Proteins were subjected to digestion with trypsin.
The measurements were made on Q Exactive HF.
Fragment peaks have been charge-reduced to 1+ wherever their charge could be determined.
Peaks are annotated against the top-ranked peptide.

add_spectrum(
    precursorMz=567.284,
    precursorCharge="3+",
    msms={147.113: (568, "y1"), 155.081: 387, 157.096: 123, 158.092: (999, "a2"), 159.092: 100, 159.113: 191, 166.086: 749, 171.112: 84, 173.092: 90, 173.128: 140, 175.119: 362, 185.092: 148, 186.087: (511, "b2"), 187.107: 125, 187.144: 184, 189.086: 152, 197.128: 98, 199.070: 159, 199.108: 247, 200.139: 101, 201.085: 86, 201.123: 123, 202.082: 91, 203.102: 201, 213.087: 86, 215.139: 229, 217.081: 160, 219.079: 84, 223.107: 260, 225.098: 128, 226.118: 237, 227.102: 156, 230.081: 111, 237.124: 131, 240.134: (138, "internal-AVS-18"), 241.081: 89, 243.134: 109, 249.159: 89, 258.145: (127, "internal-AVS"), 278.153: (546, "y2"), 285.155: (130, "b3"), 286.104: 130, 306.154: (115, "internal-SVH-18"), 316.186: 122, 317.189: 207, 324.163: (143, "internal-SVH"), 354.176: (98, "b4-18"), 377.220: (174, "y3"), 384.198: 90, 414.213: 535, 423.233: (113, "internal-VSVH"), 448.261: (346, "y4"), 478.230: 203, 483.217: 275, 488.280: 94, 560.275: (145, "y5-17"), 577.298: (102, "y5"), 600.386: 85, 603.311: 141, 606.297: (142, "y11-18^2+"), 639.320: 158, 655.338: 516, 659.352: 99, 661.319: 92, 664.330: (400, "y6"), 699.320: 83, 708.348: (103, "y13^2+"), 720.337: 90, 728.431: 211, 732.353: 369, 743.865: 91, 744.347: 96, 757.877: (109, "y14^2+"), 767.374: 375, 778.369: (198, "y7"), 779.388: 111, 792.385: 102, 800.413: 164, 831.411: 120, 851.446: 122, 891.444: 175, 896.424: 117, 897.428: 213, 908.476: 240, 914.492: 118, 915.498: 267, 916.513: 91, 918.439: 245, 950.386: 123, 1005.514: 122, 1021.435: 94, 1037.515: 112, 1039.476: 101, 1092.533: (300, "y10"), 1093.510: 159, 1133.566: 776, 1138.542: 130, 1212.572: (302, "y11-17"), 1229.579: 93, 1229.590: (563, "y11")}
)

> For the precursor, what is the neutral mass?
Mass (neutral) 1698.830 Da, computed as (m/z − 1.00728) × 3.

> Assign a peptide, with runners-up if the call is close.
1) NAVSVHSNLNSEAVMK [firm]

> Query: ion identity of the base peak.
The peak at m/z 158.092 belongs to a2, i.e. the first 2 residues (NA), charge 1+, minus CO.